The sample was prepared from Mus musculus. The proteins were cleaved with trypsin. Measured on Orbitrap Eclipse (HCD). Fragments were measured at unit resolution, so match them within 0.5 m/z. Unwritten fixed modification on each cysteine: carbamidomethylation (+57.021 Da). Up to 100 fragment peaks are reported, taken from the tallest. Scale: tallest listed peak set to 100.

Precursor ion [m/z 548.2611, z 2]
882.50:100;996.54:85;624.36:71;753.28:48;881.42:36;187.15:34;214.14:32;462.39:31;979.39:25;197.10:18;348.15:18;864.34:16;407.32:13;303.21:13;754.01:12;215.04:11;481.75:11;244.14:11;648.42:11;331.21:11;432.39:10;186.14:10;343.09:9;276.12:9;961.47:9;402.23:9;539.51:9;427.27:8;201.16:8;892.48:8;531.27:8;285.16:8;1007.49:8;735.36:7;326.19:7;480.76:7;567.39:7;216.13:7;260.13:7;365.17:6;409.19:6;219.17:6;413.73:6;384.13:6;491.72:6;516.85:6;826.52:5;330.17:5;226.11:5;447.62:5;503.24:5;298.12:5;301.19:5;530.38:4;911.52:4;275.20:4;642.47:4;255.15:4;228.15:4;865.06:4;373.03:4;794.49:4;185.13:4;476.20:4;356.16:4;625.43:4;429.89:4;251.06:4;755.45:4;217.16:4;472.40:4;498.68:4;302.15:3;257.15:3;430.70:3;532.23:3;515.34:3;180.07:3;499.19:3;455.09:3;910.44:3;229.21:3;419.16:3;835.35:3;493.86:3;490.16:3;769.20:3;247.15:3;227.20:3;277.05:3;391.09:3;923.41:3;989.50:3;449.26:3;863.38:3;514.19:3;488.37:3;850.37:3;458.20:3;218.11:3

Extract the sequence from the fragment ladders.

For the precursor at m/z 548.2611 in charge state 2+, the neutral mass is 1094.508 Da.

In the y series, reading runs from the C-terminus and begins at water plus a proton (19.018):
y2 260.13: +241.11 = possibly K/Q + L/I (order not shown)
y3 407.32: +147.19 = F
y4 567.39: +160.07 = C(+57.02)
y5 624.36: +56.97 = G
y6 753.28: +128.92 = E
y7 882.50: +129.22 = E
y8 996.54: +114.04 = N
Delta (MH+ - last y): 98.97 = V

The b series goes from the N-terminus, and its starting value is a proton (1.007):
b2 214.14: +213.13 = possibly G + R, or N + V (order not shown)
b3 343.09: +128.95 = E

So far the sequence reads VNEEGCF<241.11>, with masses in place of the unread parts.

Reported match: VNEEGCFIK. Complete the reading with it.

IK weighs 241.179, for the gap of 241.11.
Total: 1094.507 Da calculated, 1094.508 Da from the precursor.

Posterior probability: 99%
Ions assigned: 186.14 a2, 197.10 b2-NH3, 214.14 b2, 260.13 y2, 326.19 b3-NH3, 343.09 b3, 407.32 y3, 539.51 precursor-H2O^2, 567.39 y4, 624.36 y5, 625.43 y5 isotope, 735.36 y6-H2O, 753.28 y6, 864.34 y7-H2O, 882.50 y7, 979.39 y8-NH3, 996.54 y8